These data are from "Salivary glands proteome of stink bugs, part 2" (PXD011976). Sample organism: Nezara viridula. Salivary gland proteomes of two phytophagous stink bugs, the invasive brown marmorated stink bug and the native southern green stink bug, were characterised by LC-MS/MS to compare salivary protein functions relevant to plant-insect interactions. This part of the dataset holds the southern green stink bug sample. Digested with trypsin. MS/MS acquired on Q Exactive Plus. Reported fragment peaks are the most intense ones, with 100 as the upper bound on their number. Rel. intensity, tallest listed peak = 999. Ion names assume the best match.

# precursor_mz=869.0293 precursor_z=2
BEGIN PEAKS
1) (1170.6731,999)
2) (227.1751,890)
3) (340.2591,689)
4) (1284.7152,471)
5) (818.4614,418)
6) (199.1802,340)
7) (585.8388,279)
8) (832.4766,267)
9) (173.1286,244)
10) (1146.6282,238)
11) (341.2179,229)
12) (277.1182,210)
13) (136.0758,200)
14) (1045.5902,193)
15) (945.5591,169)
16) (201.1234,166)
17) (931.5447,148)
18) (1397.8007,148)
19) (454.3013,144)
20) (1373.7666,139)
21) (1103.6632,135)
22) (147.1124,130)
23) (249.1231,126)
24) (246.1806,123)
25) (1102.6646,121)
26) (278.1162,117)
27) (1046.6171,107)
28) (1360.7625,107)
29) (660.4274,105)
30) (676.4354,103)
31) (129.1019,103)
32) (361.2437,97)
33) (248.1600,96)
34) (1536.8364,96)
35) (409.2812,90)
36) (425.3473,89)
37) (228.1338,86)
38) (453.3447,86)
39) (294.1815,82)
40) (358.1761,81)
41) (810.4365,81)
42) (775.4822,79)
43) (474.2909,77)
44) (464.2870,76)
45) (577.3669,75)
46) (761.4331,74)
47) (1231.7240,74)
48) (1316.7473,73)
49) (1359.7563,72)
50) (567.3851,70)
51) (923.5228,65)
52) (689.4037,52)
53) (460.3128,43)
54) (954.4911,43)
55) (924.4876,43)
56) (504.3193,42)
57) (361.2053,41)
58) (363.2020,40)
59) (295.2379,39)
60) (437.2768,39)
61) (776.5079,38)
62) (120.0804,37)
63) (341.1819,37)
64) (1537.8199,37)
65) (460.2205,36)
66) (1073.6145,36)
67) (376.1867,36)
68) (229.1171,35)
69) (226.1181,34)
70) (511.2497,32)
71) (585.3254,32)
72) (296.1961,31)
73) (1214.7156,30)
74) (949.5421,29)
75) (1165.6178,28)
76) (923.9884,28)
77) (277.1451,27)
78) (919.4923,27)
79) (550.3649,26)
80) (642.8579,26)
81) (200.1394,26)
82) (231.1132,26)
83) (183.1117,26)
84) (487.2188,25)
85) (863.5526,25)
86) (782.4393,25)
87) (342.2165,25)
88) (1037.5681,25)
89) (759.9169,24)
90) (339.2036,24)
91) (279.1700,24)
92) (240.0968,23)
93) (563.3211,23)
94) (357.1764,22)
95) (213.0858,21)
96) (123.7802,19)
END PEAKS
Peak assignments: y1+ +K (147.11); y2+ +T (248.16); y3+ +I (361.24); y4+ +V (460.31); y6+ +SL (660.43); y8+ +GD (832.48); y9+ +L (945.56); y10+ +Q (1073.61); y11+ +P (1170.67); y11++ (585.84); y12+ +N (1284.72); y12++ (642.86); y13+ +I (1397.80); b2+ +IL (227.18); b3+ +L (340.26); b4+ +I (453.34); b5+ +N (567.39); y1-H2O+ (129.10); a2+ (199.18); a4+ (425.35); internal-SL-CO (173.13); internal-SL-H2O (183.11); internal-IN-CO (200.14); internal-SL (201.12); internal-PQ (226.12); internal-IN (228.13); internal-PQL (339.20); internal-LIN (341.22); internal-LLIN (454.30); internal-PQLGD (511.25)
Best candidate: ILLINPQLGDSLVITK
Certainty: very strong
Formula: C80H141N19O23
Calculated monoisotopic mass: 1736.0448 Da
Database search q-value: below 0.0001
Observed mass: 1736.044 Da
Probable co-eluting peptide: EFVEQGGNVVVLGLFK, 2+, precursor 867.98. Ions: b2+ (277.12); y2+ (294.18); b3+ (376.19); y4+ (464.29); y5+ (577.37); y6+ (676.44); y11+ (1102.66); y13+ (1359.76)